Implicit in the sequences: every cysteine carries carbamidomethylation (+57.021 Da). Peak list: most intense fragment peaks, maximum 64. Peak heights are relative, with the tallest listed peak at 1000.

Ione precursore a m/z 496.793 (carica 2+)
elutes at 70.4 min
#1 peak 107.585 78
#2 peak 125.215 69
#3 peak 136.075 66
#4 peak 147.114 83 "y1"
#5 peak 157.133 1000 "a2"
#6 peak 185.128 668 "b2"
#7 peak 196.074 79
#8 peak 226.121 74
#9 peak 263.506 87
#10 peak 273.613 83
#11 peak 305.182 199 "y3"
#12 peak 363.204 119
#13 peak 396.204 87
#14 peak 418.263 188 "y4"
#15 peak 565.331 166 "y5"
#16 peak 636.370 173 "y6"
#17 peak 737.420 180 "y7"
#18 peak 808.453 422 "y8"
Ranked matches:
1) ALATAFLTGK (confidence 99%)
PTMs: none | Molecular formula: C46H77N11O13 | Bonds covered: 7 of 9 | Neutral mass: 991.571 Da | Order taken from the database: A1-L2, T8-G9

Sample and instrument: The study's record names Physcomitrium patens and Arabidopsis thaliana. The digestion used trypsin. The mass spectrometer used for acquisition was Q Exactive.